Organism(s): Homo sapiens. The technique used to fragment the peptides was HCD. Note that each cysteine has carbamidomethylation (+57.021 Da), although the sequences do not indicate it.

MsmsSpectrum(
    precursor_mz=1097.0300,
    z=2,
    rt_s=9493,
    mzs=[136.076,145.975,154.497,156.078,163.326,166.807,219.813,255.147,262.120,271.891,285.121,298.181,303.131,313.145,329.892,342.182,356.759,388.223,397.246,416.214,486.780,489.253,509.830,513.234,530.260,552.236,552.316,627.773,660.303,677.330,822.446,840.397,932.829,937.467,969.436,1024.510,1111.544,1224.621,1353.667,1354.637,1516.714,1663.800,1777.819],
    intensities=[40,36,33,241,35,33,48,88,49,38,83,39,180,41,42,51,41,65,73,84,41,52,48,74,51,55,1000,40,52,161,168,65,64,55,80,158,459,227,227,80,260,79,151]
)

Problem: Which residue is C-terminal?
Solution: Histidine (H).

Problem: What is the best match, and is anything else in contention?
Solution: STNINFYEISSDGNVPSIVH (near certain, 99%)

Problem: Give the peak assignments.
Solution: [(136.076, "imm Y"), (156.078, "y1"), (255.147, "y2"), (262.120, "NF internal"), (285.121, "b3-H2O"), (303.131, "b3"), (388.223, "a4"), (397.246, "VPSI internal"), (416.214, "b4"), (513.234, "b5-NH3"), (530.260, "b5"), (552.316, "y5"), (660.303, "b6-NH3"), (677.330, "b6"), (822.446, "y8"), (840.397, "b7"), (937.467, "y9"), (969.436, "b8"), (1024.510, "y10"), (1111.544, "y11"), (1224.621, "y12"), (1353.667, "y13"), (1516.714, "y14"), (1663.800, "y15"), (1777.819, "y16")]